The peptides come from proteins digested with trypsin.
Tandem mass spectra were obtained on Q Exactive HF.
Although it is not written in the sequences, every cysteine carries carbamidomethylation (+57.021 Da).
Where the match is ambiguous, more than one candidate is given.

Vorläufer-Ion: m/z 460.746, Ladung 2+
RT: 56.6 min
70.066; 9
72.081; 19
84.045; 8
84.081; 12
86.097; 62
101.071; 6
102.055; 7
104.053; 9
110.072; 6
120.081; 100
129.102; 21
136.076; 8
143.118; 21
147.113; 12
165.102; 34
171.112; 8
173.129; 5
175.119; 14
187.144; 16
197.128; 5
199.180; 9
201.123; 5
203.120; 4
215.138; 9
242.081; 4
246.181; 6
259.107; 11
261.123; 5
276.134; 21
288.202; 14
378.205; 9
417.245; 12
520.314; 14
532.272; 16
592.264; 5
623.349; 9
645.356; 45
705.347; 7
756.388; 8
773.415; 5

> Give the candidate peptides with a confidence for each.
FQLDELR - 99%

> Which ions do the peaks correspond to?
84.045 E-H2O immonium
86.097 L/I immonium
101.071 Q immonium
102.055 E immonium
120.081 F immonium
175.119 y1
259.107 b2-NH3
276.134 b2
288.202 y2
378.205 y6-H2O++
417.245 y3
532.272 y4
645.356 y5
756.388 y6-NH3
773.415 y6

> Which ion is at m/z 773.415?
The signal at m/z 773.415 corresponds to y6, namely the last 6 residues (QLDELR), charge 1+.

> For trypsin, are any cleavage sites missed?
Zero missed sites.

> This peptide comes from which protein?
Uncharacterized protein (A0A7M7IPD2), residues 2792 to 2798; number of other genes with the same peptide: 8.